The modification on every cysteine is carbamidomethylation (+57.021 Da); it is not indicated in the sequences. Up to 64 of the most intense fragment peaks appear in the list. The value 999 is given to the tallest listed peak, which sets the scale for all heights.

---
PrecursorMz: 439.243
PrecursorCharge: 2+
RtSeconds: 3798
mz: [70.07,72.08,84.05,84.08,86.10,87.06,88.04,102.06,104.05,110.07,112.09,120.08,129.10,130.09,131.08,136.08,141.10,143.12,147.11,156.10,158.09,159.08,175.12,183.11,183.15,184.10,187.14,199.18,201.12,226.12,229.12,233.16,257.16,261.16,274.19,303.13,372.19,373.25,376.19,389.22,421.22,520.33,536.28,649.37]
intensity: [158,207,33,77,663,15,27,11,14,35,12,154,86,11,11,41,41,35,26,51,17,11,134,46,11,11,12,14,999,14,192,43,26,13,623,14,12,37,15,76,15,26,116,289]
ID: DILFDVR
Estimated confidence: 99%
Alternative assignments: nothing close
Chemical formula: C40H64N10O12
Calculated mass: 876.4705 Da
Intensity explained: 81%
Protein match: Chaperonin GroEL 2 (groEL2, Q1D2S1)
Protein positions: 4-10
Species: Myxococcus xanthus
Peaks accounted for:
- Imm-V, 72.08
- Imm-L/I, 86.10
- a1, 88.04
- Imm-R-NH3, 112.09
- Imm-F, 120.08
- y1-NH3, 158.09
- y1, 175.12
- a2, 201.12
- b2, 229.12
- internal LF-CO, 233.16
- y2-NH3, 257.16
- internal LF, 261.16
- y2, 274.19
- y3-NH3, 372.19
- internal LFD, 376.19
- y3, 389.22
- y4, 536.28
- y5, 649.37

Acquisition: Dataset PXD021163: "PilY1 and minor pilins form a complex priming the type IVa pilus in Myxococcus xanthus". The analysed material came from Myxococcus xanthus DK 1622. The study asks how PilY1 and four minor pilins contribute to type IVa pilus extension in Myxococcus xanthus. Label-free proteomics was used on whole-cell extracts of cells grown on CTT agar and on pull-downs of tagged PilY1.3 or PilW3 against tagged GFP controls, to find interaction partners within the pilus machine. Recorded for this sample: strain: DK1622 derivative. Enzyme used for proteolysis: trypsin. Instrument = Q Exactive.